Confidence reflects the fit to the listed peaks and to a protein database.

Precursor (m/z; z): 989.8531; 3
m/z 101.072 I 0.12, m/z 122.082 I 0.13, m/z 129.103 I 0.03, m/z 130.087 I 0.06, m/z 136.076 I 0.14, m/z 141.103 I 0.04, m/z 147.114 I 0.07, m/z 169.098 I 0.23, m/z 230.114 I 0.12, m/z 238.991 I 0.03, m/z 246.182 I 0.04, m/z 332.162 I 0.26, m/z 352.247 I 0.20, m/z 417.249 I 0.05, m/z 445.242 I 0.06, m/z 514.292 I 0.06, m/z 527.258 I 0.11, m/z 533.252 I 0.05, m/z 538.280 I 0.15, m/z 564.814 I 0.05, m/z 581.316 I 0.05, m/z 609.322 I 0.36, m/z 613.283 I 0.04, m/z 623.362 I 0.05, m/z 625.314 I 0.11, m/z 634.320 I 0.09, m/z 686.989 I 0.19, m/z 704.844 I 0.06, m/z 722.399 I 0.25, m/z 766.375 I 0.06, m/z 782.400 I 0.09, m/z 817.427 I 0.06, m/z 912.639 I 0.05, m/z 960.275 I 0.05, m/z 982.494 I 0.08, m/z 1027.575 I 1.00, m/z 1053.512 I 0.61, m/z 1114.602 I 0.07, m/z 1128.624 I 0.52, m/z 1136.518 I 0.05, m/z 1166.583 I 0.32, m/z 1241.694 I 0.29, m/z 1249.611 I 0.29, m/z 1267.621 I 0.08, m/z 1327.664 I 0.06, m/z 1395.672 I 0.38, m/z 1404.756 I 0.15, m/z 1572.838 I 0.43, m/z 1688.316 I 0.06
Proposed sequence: LACIHAIDTDLTQPAYITPLGHMFVVK
Reliability: 99%
Modifications: none | Molecular formula: C136H215N33O37S2 | Precursor error: -0.8 ppm | Matched intensity: 84% | Bond coverage: 15 of 26 | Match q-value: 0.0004 | Order taken from the database: L1-H5, D8-D10, P14-A15, P19-L20, G21-H22, M23-V25
Peak labels: y9 (1027.575), b10 (1053.512), y10 (1128.624), y14 (1572.838), b13 (1395.672), b6 (609.322), b11 (1166.583), y11 (1241.694), b12-H2O (1249.611), int PAY (332.162), b7 (722.399), int PA (169.098), b5 (538.280), y12 (1404.756), imm Y (136.076), imm Q (101.072), int TQ (230.114), b12-H2O++ (625.314), b10++ (527.258), b15++ (782.400), b12++ (634.320), b12 (1267.621), y1 (147.114), y1-NH3 (130.087), y7 (817.427), int PAYI (445.242), y9++ (514.292), y5 (623.362), y10++ (564.814), y2 (246.182), int PA-CO (141.103), y1-H2O (129.103)

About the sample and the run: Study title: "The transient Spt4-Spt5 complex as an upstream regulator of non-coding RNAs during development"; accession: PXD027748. Biological source: Paramecium tetraurelia. Conditions of this sample: material: whole-cell extract; time: beginning of sexual cycle (meiosis); medium: WGP medium, then starved; extract: anti-FLAG immunoprecipitate. The proteins underwent trypsin digestion. Instrument: Q Exactive.